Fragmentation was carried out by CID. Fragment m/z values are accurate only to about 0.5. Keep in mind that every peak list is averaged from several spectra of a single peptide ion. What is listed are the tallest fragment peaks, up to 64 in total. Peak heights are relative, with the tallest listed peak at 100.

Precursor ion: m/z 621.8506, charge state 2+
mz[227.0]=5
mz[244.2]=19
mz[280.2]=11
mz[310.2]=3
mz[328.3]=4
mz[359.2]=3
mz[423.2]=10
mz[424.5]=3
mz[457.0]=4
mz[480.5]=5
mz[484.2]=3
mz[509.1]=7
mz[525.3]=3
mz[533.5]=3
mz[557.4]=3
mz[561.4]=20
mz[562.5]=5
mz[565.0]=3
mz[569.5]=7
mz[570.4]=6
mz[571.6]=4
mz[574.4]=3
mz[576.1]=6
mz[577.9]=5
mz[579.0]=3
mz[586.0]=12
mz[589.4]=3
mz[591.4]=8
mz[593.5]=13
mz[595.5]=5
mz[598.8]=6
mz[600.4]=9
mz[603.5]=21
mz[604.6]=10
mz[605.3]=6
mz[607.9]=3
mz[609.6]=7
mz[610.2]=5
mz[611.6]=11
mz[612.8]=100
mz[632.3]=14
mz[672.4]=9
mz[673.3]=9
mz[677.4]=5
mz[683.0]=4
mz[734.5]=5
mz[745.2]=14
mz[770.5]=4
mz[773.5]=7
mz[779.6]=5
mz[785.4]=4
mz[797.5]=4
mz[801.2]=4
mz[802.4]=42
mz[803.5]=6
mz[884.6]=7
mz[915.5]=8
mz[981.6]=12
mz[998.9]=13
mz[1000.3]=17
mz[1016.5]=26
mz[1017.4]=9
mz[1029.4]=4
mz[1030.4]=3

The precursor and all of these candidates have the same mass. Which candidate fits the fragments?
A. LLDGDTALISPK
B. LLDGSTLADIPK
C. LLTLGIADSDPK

(C)

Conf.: high
Assignments: 612.8 (prec-H2O^2), 802.4 (y8), 1016.5 (y10), 561.4 (y5), 244.2 (y2), 632.3 (y6), 593.5 (b6-H2O), 981.6 (b10-H2O), 423.2 (b4-H2O), 1017.4 (y10 M+1), 915.5 (y9), 884.6 (b9), 803.5 (y8 M+1), 562.5 (y5 M+1), 328.3 (b3), 797.5 (b8), 785.4 (y8-NH3), 359.2 (y3), 310.2 (b3-H2O)